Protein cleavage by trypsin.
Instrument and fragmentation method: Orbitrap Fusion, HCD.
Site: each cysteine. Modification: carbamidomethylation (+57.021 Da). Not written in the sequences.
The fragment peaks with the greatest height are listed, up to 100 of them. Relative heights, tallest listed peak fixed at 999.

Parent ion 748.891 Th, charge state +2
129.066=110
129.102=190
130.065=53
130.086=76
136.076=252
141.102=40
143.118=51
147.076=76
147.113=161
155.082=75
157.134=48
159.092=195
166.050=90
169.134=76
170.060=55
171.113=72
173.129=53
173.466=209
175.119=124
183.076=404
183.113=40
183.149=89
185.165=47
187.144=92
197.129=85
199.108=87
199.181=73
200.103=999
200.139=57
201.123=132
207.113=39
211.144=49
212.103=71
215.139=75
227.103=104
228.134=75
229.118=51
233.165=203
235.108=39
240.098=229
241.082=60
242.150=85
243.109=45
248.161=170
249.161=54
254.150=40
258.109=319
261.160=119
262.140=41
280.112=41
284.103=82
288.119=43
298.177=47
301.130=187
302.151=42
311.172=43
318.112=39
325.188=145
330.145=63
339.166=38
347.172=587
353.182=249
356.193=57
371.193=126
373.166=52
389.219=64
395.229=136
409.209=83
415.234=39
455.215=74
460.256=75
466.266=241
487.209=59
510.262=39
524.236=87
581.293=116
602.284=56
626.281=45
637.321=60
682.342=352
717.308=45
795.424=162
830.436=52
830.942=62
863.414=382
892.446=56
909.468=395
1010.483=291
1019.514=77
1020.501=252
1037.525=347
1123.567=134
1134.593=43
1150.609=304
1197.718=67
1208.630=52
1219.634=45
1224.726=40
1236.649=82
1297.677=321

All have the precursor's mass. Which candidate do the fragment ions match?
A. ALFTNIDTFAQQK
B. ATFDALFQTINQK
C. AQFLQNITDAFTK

The answer is AQFLQNITDAFTK, option C. Matched b and y fragment ions: 1 for A, 2 for B and 14 for C.

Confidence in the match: 99%
Fragment assignments: 147.113 = y1; 248.161 = y2; 395.229 = y3; 466.266 = y4; 581.293 = y5; 682.342 = y6; 795.424 = y7; 909.468 = y8; 1037.525 = y9; 1150.609 = y10; 1297.677 = y11; 200.103 = b2; 347.172 = b3; 460.256 = b4; 129.102 = y1-H2O; 130.086 = y1-NH3; 892.446 = y8-NH3; 1019.514 = y9-H2O; 1020.501 = y9-NH3; 510.262 = y9-H2O++; 183.076 = b2-NH3; 330.145 = b3-NH3; 187.144 = int IT-CO; 197.129 = int IT-H2O; 200.139 = int NI-CO; 215.139 = int IT; 228.134 = int NI; 233.165 = int FL-CO; 242.150 = int LQ; 243.109 = int QN; 261.160 = int FL; 288.119 = int TDA; 356.193 = int LQN; 389.219 = int QFL
Another precursor seems to contribute: EQIIFPEIDFDK (2+), giving 258.109 = b2; 262.140 = y2; 371.193 = b3; 409.209 = y3; 524.236 = y4; 637.321 = y5; 863.414 = y7; 1010.483 = y8; 1123.567 = y9; 1236.649 = y10